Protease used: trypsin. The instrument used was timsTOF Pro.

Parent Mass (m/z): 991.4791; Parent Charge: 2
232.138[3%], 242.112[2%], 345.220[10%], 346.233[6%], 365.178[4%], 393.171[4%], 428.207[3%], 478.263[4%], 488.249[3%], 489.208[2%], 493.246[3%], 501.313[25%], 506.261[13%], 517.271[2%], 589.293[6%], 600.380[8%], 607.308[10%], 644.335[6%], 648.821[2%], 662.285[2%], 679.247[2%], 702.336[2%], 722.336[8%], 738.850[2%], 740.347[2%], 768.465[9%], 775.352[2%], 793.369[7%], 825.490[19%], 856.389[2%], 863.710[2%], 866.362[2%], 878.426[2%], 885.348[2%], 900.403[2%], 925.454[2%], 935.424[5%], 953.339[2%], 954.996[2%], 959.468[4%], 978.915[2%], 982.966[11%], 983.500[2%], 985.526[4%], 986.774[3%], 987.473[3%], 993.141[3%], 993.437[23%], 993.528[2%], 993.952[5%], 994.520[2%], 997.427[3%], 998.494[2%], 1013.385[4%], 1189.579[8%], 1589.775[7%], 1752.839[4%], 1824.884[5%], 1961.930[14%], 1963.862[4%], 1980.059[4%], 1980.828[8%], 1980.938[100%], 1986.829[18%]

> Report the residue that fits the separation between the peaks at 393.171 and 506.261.
The separation is 113.090, consistent with leucine or isoleucine (L/I) at residue mass 113.084.

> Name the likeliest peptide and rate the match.
GTAYLTDAGM(+15.99)C(+57.02)GPAVGVLGR
Reliability: 99%
Could also be: none found

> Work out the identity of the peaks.
232.138 -> y2+; 345.220 -> y3+; 501.313 -> y5+; 600.380 -> y6+; 768.465 -> y8+; 825.490 -> y9+; 985.526 -> y10+; 1189.579 -> y12+; 738.850 -> y15++; 1589.775 -> y16+; 1752.839 -> y17+; 393.171 -> b4+; 506.261 -> b5+; 607.308 -> b6+; 722.336 -> b7+; 793.369 -> b8+; 997.427 -> b10+; 488.249 -> b5-H2O+; 589.293 -> b6-H2O+; 775.352 -> b8-H2O+; 365.178 -> a4+; 478.263 -> a5+; 982.966 -> p-NH3++

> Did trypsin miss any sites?
None present.